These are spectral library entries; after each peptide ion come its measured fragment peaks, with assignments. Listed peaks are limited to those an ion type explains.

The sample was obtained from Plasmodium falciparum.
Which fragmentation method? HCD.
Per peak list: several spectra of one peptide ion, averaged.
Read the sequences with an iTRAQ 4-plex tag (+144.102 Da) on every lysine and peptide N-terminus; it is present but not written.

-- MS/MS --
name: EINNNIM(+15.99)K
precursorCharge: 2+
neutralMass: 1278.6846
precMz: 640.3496
1. 145.109 Th, 0.375 (cleaved tag)
2. 246.157 Th, 0.203 (a1)
3. 274.153 Th, 0.415 (b1)
4. 291.216 Th, 0.874 (y1)
5. 374.254 Th, 0.272 (y2-CH4SO)
6. 387.239 Th, 0.110 (b2)
7. 438.253 Th, 0.113 (y2)
8. 501.283 Th, 0.110 (b3)
9. 608.354 Th, 1.000 (p-CH4SO²⁺)
10. 615.325 Th, 0.114 (b4)
11. 631.840 Th, 0.140 (p-NH3²⁺)
12. 729.370 Th, 0.191 (b5)
13. 829.471 Th, 0.166 (y6-CH4SO)
14. 842.455 Th, 0.098 (b6)
15. 942.556 Th, 0.145 (y7-CH4SO)
Est. probability: 99%

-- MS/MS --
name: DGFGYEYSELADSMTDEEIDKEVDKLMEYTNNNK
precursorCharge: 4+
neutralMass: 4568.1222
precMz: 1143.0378
1. 136.076 Th, 0.736 (immonium Y)
2. 145.109 Th, 0.428 (cleaved tag)
3. 199.072 Th, 0.141 (internal-SE-H2O)
4. 217.082 Th, 0.245 (internal-SE)
5. 229.094 Th, 0.124 (internal-NN)
6. 233.093 Th, 0.106 (internal-MT)
7. 260.137 Th, 0.247 (b1)
8. 291.215 Th, 0.829 (y1)
9. 388.233 Th, 0.112 (y2-NH3)
10. 405.259 Th, 0.302 (y2)
11. 436.233 Th, 0.383 (a3)
12. 464.228 Th, 0.330 (b3)
13. 519.302 Th, 0.212 (y3)
14. 521.249 Th, 0.474 (b4)
15. 616.342 Th, 0.123 (internal-DKEV)
16. 633.346 Th, 0.181 (y4)
17. 656.318 Th, 0.384 (a5)
18. 684.313 Th, 0.481 (b5)
19. 720.059 Th, 0.124 (y14³⁺)
20. 734.394 Th, 0.260 (y5)
21. 771.915 Th, 0.223 (y10²⁺)
22. 785.360 Th, 0.105 (a6)
23. 813.356 Th, 1.000 (b6)
24. 897.460 Th, 0.240 (y6)
25. 976.418 Th, 0.333 (b7)
26. 1026.500 Th, 0.148 (y7)
27. 1045.441 Th, 0.168 (b8-H2O)
28. 1063.449 Th, 0.124 (b8)
29. 1079.584 Th, 0.165 (y14²⁺)
30. 1157.541 Th, 0.145 (y8)
31. 1174.481 Th, 0.124 (b9-H2O)
32. 1192.494 Th, 0.337 (b9)
Est. probability: 99%

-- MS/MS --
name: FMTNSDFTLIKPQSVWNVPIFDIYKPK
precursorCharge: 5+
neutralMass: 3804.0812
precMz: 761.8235
1. 136.076 Th, 0.242 (immonium Y)
2. 145.108 Th, 0.157 (cleaved tag)
3. 159.092 Th, 0.404 (immonium W)
4. 183.150 Th, 0.386 (internal-PI-CO)
5. 186.124 Th, 0.093 (y2-NH3²⁺)
6. 211.144 Th, 0.220 (internal-PI)
7. 226.119 Th, 0.105 (internal-PQ)
8. 233.165 Th, 0.275 (internal-IF-CO)
9. 261.160 Th, 0.351 (internal-IF)
10. 291.216 Th, 0.258 (y1)
11. 301.130 Th, 0.148 (internal-WN)
12. 370.258 Th, 0.131 (y2-H2O)
13. 388.269 Th, 0.758 (y2)
14. 468.810 Th, 0.213 (y5²⁺)
15. 473.240 Th, 0.225 (internal-PIFD)
16. 506.257 Th, 0.114 (b3-H2O)
17. 526.324 Th, 0.102 (y6²⁺)
18. 599.859 Th, 0.493 (y7²⁺)
19. 638.310 Th, 0.147 (b4)
20. 656.401 Th, 0.158 (y8²⁺)
21. 660.466 Th, 0.121 (y3)
22. 704.927 Th, 1.000 (y9²⁺)
23. 793.929 Th, 0.274 (b11²⁺)
24. 794.431 Th, 0.299 (b11²⁺ isotope)
25. 823.531 Th, 0.189 (y4)
26. 840.369 Th, 0.495 (b6)
27. 987.437 Th, 0.099 (b7)
28. 1070.474 Th, 0.107 (b8-H2O)
29. 1198.710 Th, 0.100 (y7)
Est. probability: 99%

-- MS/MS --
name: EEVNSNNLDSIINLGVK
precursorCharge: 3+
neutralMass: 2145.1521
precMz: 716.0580
1. 102.055 Th, 0.172 (immonium E)
2. 145.109 Th, 0.278 (cleaved tag)
3. 291.216 Th, 1.000 (y1)
4. 390.286 Th, 0.160 (y2)
5. 403.196 Th, 0.122 (b2)
6. 447.306 Th, 0.372 (y3)
7. 502.268 Th, 0.170 (b3)
8. 560.392 Th, 0.125 (y4)
9. 616.310 Th, 0.145 (b4)
10. 674.434 Th, 0.221 (y5)
11. 787.519 Th, 0.216 (y6)
12. 817.382 Th, 0.136 (b6)
13. 931.428 Th, 0.237 (b7)
Est. probability: 99%